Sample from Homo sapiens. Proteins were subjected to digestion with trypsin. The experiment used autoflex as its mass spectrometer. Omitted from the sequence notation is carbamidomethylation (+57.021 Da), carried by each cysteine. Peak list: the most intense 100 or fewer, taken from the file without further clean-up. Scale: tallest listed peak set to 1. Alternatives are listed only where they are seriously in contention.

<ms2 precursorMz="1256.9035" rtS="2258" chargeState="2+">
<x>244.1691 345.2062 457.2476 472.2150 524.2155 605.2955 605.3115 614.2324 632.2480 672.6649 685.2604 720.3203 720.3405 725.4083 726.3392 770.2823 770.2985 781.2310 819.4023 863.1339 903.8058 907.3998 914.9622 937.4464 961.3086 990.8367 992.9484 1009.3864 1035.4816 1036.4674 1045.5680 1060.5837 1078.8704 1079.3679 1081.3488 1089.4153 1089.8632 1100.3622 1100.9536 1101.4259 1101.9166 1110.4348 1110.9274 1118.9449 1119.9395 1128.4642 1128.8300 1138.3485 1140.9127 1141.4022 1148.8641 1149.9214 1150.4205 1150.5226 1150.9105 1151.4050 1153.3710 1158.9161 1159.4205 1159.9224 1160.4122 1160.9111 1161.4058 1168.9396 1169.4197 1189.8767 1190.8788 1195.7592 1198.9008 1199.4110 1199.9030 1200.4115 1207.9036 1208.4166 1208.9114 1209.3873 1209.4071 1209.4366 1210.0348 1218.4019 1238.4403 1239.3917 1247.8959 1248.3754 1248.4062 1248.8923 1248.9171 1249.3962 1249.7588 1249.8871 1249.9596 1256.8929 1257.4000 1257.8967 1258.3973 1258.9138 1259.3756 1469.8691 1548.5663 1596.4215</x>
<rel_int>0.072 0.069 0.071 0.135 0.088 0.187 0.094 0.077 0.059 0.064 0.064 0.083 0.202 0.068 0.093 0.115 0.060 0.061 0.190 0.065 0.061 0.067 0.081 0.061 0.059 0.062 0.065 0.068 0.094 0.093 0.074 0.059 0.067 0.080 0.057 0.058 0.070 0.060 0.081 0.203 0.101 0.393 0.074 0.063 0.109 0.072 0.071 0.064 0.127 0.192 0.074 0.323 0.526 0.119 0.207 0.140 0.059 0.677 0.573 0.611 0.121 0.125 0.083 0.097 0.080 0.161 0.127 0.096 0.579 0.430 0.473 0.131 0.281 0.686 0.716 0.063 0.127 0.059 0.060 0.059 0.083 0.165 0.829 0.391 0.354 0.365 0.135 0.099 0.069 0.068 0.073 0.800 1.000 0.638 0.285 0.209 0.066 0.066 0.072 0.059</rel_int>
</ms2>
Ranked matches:
1. EEGRCS(ph)S(ph)S(ph)DDDTDVDMEGLR	75%
Ions assigned: 605.31 = y5; 720.34 = y6; 819.40 = y7; 1035.48 = y9; 1150.52 = y10; 472.22 = b4; 632.25 = b5; 457.25 = y4-NH3; 1078.87 = y18-H3PO4++; 614.23 = b5-H2O; 781.23 = b6-H2O; 1596.42 = b13-H3PO4; 1207.90 = precursor-H3PO4++; 1247.90 = precursor-H2O++; 1248.38 = precursor-NH3++; 1079.37 = y18-H3PO4++ 13C; 1248.41 = precursor-H2O++ 13C; 1248.92 = precursor-H2O++ 13C2